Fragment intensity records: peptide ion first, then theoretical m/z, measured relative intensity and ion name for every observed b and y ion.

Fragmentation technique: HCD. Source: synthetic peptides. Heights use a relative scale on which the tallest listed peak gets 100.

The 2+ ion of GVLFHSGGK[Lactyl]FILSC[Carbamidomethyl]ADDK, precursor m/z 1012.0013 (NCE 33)
1575.7988 : 100 [b14]
270.1812 : 86 [b3]
147.1128 : 83 [y1]
262.1397 : 62 [y2]
1102.5680 : 59 [b10]
377.1667 : 56 [y3]
554.3085 : 55 [b5]
955.4996 : 51 [b9]
1215.6521 : 45 [b11]
448.2038 : 44 [y4]
157.0972 : 30 [b2]

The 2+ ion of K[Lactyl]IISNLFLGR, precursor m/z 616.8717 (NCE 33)
919.5359 : 100 [y8]
806.4519 : 45 [y7]
314.2074 : 21 [b2]
1032.6200 : 13 [y9]
492.2929 : 10 [y4]
719.4199 : 10 [y6]
175.1190 : 8 [y1]
232.1404 : 6 [y2]
605.3770 : 4 [y5]
427.2915 : 4 [b3]
345.2245 : 4 [y3]
514.3235 : 1 [b4]
501.3051 : 1 [b8^2]

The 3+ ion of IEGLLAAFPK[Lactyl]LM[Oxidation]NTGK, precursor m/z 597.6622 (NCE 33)
976.5132 : 100 [y8]
488.7602 : 81 [y8^2]
613.3632 : 70 [b11^2]
912.5189 : 69 [b9]
679.3444 : 33 [y6]
300.1554 : 32 [b3]
243.1339 : 25 [b2]
879.4604 : 20 [y7]
566.2603 : 17 [y5]
413.2395 : 17 [b4]
147.1128 : 14 [y1]
668.3978 : 13 [b7]
815.4662 : 11 [b8]
204.1343 : 11 [y2]
597.3607 : 10 [b6]
419.2249 : 9 [y4]
1194.6188 : 8 [y10]
1123.5817 : 7 [y9]
526.3235 : 5 [b5]
283.6338 : 3 [y5^2]

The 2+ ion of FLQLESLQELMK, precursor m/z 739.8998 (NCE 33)
1090.5813 : 100 [y9]
977.4972 : 97 [y8]
848.4546 : 87 [y7]
389.2183 : 65 [b3]
261.1598 : 58 [b2]
648.3385 : 36 [y5]
520.2800 : 35 [y4]
147.1128 : 33 [y1]
1218.6399 : 32 [y10]
278.1533 : 30 [y2]
761.4226 : 27 [y6]
391.2374 : 25 [y3]
502.3024 : 6 [b4]
718.3770 : 3 [b6]